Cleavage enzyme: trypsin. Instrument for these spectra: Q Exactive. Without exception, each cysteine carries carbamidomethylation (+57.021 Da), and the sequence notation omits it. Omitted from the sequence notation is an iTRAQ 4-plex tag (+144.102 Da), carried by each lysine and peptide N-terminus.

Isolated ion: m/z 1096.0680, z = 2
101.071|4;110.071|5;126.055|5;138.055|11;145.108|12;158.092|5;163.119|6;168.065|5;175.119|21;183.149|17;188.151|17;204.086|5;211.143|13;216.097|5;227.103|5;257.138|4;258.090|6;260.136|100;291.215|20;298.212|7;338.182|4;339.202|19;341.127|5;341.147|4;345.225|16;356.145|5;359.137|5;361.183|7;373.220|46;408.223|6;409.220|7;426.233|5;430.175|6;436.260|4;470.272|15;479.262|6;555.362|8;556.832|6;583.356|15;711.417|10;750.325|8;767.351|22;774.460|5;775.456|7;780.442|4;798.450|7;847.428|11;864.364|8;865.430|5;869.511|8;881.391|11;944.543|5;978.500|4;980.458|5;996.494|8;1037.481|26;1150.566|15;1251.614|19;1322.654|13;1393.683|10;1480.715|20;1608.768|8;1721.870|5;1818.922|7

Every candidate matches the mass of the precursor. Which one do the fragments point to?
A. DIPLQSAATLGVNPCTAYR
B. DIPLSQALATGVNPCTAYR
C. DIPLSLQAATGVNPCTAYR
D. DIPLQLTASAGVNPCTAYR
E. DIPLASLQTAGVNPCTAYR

Answer: A (DIPLQSAATLGVNPCTAYR). Count the b and y ions that match: 21 for A, 17 for B, 14 for C, 16 for D and 14 for E.

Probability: 99%
Peak labels:
175.12 y1
338.18 y2
409.22 y3
767.35 y6
881.39 y7
980.46 y8
1037.48 y9
1150.57 y10
1251.61 y11
1322.65 y12
1393.68 y13
1480.72 y14
1608.77 y15
1721.87 y16
1818.92 y17
260.14 b1
373.22 b2
470.27 b3
583.36 b4
711.42 b5
798.45 b6
158.09 y1-NH3
750.33 y6-NH3
864.36 y7-NH3
780.44 b6-H2O
345.23 a2
555.36 a4
183.15 internal IP-CO
211.14 internal IP
216.10 internal QS
258.09 internal PC
339.20 internal PLQ
341.13 internal PCT-H2O
359.14 internal PCT
426.23 internal PLQS
430.18 internal PCTA
101.07 immonium Q
145.11 whole tag